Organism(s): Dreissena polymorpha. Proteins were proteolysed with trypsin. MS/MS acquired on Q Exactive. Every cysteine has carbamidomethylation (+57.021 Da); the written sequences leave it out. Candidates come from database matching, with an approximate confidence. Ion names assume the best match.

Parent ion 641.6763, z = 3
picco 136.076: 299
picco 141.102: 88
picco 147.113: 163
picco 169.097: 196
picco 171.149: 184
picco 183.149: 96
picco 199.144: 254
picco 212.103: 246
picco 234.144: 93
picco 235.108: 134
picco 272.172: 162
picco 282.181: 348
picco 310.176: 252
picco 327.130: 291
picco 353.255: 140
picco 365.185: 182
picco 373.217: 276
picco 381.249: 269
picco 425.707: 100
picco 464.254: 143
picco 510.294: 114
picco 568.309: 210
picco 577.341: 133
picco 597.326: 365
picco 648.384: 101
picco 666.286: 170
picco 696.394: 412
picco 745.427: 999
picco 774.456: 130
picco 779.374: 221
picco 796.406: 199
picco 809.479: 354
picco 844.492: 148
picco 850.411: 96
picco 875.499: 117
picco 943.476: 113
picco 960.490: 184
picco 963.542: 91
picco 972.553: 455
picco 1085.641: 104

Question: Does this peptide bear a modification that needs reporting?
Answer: Nope.

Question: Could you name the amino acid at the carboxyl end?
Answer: The residue is lysine (K).

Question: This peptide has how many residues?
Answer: It contains 19 residues.

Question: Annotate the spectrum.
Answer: y1 147.11 | y2 234.14 | y3 365.19 | y4 464.25 | y5 577.34 | y7 745.43 | y7^2 373.22 | y8 844.49 | b2 235.11 | b6 666.29 | b7 779.37 | b8 850.41 | PAL internal 282.18 | VPAL internal 381.25 | immonium Y 136.08

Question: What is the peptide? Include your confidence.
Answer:
* YALCSALAASAVPALVMSK	99%

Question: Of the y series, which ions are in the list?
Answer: y1, y2, y3, y4, y5, y7 and y8.